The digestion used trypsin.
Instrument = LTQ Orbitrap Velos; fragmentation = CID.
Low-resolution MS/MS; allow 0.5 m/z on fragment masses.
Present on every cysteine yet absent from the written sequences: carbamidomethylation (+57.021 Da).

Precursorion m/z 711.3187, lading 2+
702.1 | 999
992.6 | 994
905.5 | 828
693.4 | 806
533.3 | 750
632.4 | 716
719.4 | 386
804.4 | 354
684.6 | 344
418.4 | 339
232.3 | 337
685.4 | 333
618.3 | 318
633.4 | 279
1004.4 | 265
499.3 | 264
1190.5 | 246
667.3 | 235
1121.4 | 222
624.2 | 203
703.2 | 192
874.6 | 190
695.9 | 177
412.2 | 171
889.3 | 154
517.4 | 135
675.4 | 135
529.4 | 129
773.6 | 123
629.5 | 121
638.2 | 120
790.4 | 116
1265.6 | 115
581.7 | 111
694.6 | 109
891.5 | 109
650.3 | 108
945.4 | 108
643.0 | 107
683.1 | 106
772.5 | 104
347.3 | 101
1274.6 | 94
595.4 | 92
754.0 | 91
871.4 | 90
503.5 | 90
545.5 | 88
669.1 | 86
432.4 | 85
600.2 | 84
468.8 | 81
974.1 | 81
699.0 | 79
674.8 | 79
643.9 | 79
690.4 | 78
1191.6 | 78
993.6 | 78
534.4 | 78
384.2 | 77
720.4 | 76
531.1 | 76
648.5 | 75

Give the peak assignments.
y2 232.3, y3 347.3, b5-H2O 412.2, y4 418.4, b6-H2O 499.3, b6 517.4, y5 533.3, y5 13C 534.4, y6 632.4, y6 13C 633.4, y13²⁺ 683.1, p-H2O²⁺ 702.1, y7 719.4, y7 13C 720.4, b8 790.4, b9-H2O 871.4, b9 889.3, y8 905.5, y9 992.6, y9 13C 993.6, b10 1004.4, y10 1121.4, b12 1190.5, y12 1265.6

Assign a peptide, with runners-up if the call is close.
GVGSESWSVDADGR [0.99]